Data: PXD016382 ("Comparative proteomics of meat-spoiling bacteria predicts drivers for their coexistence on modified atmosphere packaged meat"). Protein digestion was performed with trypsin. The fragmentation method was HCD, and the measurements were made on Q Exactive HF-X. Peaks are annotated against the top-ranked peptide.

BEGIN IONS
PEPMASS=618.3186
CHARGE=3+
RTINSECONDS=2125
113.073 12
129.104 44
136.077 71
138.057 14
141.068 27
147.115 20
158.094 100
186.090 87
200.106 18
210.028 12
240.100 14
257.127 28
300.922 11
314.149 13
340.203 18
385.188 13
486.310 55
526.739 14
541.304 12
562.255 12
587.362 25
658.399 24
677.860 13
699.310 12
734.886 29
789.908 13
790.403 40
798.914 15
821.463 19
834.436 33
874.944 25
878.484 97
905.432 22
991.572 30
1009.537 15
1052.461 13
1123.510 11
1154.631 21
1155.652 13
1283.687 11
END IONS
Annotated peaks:
y1 +K: 147.115
y4 +PNK: 486.310
y5 +T: 587.362
y6 +A: 658.399
y7 +Y: 821.463
y8 +G: 878.484
y9 +I: 991.572
y10 +Y: 1154.631
y11 +E: 1283.687
y12++ +A: 677.860
y13++ +N: 734.886
y14++ +Q: 798.914
y15++ +A: 834.436
b2 +NA: 186.090
b3 +A: 257.127
b4 +Q: 385.188
b7 +NAE: 699.310
y1-H2O: 129.104
y14-H2O++: 789.908
y14-NH3++: 790.403
b3-NH3: 240.100
a2: 158.094
AQ internal: 200.106
AQN internal: 314.149
PNK internal: 340.203
Y immonium: 136.077
Call: NAAQNAEYIGYATPNKK [99%]
Molecular formula: C81H125N23O27; Explained intensity: 80%; Backbone bonds with an ion: 13 of 16; Precursor neutral mass: 1851.934 Da; Order not shown by the fragments: N1-A2, P14-K16